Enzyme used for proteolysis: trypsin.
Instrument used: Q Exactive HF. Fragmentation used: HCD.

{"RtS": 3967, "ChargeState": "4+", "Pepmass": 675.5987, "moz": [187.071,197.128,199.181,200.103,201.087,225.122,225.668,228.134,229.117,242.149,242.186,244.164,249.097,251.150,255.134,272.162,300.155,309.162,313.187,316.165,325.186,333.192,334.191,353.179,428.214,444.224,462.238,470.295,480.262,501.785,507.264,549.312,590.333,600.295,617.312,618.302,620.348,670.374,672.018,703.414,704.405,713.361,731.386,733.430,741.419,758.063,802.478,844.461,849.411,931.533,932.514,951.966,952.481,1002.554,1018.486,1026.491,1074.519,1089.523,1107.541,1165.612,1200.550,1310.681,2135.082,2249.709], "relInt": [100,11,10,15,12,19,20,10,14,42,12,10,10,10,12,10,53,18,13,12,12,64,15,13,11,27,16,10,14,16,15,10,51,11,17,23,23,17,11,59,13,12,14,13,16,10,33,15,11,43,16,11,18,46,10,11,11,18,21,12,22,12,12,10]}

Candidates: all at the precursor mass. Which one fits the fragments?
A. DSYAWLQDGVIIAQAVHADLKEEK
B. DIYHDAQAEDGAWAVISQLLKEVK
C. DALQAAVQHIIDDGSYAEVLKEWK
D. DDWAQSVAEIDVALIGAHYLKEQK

Candidate C.

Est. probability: 99%
Fragment ions: {"187.071": "b2", "200.103": "int QA", "201.087": "int AE", "228.134": "int VQ", "229.117": "int ID", "242.149": "int LQ", "242.186": "int LK", "251.150": "int HI", "272.162": "a3", "300.155": "b3", "313.187": "int ALQ", "316.165": "y2-NH3", "333.192": "y2", "428.214": "b4", "444.224": "y3-H2O", "462.238": "y3", "470.295": "int EVLK", "501.785": "y8²⁺", "590.333": "y4", "703.414": "y5", "758.063": "y20³⁺", "802.478": "y6", "849.411": "b16²⁺", "931.533": "y7", "951.966": "y16²⁺", "1002.554": "y8", "1165.612": "y9"}